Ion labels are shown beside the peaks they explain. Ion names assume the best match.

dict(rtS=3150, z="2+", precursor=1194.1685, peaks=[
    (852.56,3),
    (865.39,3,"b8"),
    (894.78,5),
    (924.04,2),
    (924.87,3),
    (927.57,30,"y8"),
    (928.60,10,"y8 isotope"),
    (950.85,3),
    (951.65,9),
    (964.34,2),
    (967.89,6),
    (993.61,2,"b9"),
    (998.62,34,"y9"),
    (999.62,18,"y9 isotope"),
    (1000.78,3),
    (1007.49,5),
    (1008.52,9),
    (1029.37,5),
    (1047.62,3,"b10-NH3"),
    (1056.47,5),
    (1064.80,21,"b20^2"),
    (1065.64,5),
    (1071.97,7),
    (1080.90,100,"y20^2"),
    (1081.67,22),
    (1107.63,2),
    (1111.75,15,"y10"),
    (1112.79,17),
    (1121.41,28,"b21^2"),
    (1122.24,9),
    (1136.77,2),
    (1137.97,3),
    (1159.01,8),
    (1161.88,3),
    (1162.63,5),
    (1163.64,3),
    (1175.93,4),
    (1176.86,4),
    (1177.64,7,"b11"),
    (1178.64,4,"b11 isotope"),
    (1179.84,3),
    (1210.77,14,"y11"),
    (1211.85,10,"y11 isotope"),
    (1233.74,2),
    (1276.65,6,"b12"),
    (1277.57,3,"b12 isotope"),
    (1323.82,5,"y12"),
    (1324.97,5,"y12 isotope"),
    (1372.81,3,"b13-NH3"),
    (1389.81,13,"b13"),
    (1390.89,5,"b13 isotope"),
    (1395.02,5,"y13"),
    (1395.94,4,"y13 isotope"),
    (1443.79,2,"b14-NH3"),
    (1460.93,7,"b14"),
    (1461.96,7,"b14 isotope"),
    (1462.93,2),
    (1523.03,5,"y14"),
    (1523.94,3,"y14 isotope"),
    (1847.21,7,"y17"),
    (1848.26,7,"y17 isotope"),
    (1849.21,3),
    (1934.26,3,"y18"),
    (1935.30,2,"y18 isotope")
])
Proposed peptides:
1) INPESPNIQAIVIAPTRELAIQ (secure, 99%)
Modified residues: none | Formula: C106H179N29O33 | Error: +0.2 ppm | Share of listed intensity explained: 70% | Bonds covered: 12 of 21 | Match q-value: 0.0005 | Species: Bacillus subtilis

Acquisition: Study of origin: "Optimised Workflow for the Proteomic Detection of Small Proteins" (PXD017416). Species sampled: Bacillus subtilis subsp. subtilis str. 168. Conditions of this sample: strain: 168 trp+; material: cells (intracellular proteins); extract: Lys-C digest; method: LTQ Orbitrap Elite, CID. Note that fragmentation was by CID. The fragment scans are low resolution (about ±0.5 m/z).